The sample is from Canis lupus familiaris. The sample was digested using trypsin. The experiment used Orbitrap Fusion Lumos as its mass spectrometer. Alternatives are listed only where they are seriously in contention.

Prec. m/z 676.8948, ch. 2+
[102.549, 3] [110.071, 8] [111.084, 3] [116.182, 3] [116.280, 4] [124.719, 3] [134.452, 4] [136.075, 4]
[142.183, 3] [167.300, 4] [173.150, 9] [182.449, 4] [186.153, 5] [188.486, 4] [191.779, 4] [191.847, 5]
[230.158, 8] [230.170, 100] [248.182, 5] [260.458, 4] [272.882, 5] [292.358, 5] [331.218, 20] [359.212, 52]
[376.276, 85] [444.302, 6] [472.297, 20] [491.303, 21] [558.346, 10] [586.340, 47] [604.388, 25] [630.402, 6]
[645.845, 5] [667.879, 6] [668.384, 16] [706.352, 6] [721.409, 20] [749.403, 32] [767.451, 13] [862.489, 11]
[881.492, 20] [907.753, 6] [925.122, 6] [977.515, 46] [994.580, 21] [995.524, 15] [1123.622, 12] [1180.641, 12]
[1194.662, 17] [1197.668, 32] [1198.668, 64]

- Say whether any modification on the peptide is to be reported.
  Yes. To report: a TMT 6/10/11-plex tag on the N-terminus and a TMT 6/10/11-plex tag on K7.

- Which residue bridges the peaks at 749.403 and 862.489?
  The difference is 113.086, which corresponds to leucine or isoleucine (L/I), residue mass 113.084.

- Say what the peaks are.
  376.276 y1+; 491.303 y2+; 604.388 y3+; 767.451 y4+; 881.492 y5+; 994.580 y6+; 359.212 b1+; 472.297 b2+; 586.340 b3+; 749.403 b4+; 862.489 b5+; 977.515 b6+; 331.218 a1+; 444.302 a2+; 558.346 a3+; 721.409 a4+; 668.384 parent-NH3++; 136.075 imm. Y; 230.170 intact tag

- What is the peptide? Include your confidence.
  (+229.16)-ELNYIDK(+229.16)
Confidence: near certain, 99%
Competing matches: none

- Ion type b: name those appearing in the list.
  b1, b2, b3, b4, b5 and b6.